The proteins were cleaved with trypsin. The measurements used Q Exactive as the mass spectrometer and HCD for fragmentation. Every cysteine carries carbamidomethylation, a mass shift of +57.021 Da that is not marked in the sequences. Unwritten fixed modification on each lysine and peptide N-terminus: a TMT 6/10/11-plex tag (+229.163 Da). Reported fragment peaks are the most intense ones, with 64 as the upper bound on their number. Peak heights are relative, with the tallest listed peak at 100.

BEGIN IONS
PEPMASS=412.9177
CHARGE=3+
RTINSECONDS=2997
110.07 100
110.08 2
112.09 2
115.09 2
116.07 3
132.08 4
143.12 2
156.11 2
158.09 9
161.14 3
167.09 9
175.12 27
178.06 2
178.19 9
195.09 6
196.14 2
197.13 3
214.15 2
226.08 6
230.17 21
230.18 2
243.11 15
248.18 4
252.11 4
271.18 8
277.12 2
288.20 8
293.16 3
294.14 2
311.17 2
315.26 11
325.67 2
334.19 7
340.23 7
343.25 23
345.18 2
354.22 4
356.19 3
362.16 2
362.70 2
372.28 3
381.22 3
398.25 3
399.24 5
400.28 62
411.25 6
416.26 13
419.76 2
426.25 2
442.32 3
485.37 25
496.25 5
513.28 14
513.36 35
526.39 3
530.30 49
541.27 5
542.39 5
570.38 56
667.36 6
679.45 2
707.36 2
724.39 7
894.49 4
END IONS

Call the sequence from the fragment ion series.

The precursor is at m/z 412.9177, its charge is 3+, and its neutral mass is 1235.731 Da.

The y ions, taken from the C-terminus, build up from water plus a proton (19.018):
y1 175.12: +156.10 = R
y2 288.20: +113.08 = L/I
y3 416.26: +128.06 = Q
y4 530.30: +114.04 = N
y5 667.36: +137.06 = H
y6 724.39: +57.03 = G
y8 894.49: +170.10 = a gap consistent with A + V, or G + L/I
Delta (MH+ - last y): 342.25 = L/I with the terminal +229.16

Beginning at a proton (1.007), read the b ions from the N-terminus:
b1 343.25: +342.24 = L/I with the terminal +229.16
b2 400.28: +57.03 = G
b3 513.36: +113.08 = L/I
b4 570.38: +57.02 = G

The peptide assignment is LGLGHNQIR, for which the calculated mass is 1235.730 Da. The steps do not tell L from I, so the letters chosen there are not shown by the ladders.

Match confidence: confident
Annotated peaks:
ion	m/z
y1	175.12
y2	288.20
y3	416.26
y4	530.30
y5	667.36
y5++	334.19
y6	724.39
y6++	362.70
y8	894.49
b1	343.25
b2	400.28
b3	513.36
b4	570.38
b5++	354.22
b6++	411.25
y1-NH3	158.09
y2-NH3	271.18
y3-H2O	398.25
y3-NH3	399.24
y4-NH3	513.28
y5-NH3++	325.67
y6-NH3	707.36
a1	315.26
a2	372.28
a3	485.37
a4	542.39
int. GH-CO	167.09
int. GH	195.09
int. NQ	243.11
int. HN	252.11
int. NQI	356.19
immonium H	110.07
immonium R-NH3	112.09
whole tag	230.17